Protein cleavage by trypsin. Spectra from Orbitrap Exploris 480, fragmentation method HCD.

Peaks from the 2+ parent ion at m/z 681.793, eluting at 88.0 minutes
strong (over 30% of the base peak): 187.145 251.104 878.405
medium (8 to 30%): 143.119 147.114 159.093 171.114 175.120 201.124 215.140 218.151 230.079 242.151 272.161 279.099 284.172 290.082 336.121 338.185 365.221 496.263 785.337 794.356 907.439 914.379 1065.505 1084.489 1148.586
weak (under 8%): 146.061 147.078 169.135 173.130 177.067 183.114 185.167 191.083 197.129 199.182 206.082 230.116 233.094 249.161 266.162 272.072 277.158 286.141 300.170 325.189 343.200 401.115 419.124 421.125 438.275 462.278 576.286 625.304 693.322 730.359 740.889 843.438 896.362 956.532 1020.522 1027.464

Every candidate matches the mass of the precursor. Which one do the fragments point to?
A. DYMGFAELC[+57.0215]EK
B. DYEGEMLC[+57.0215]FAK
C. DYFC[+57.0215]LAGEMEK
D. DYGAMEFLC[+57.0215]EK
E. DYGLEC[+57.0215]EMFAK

E (DYGLEC[+57.0215]EMFAK).

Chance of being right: 0.99
Annotation:
m/z 147.114: y1+ +K
m/z 218.151: y2+ +A
m/z 365.221: y3+ +F
m/z 496.263: y4+ +M
m/z 625.304: y5+ +E
m/z 785.337: y6+ +C[+57.0215]
m/z 914.379: y7+ +E
m/z 1027.464: y8+ +L
m/z 1084.489: y9+ +G
m/z 279.099: b2+ +DY
m/z 336.121: b3+ +G
m/z 201.124: y2-NH3+
m/z 896.362: y7-H2O+
m/z 251.104: a2+
m/z 143.119: internal GL-CO
m/z 171.114: internal GL
m/z 272.072: internal EC[+57.0215]-H2O
m/z 290.082: internal EC[+57.0215]
m/z 401.115: internal EC[+57.0215]E-H2O
m/z 419.124: internal EC[+57.0215]E
m/z 421.125: internal C[+57.0215]EM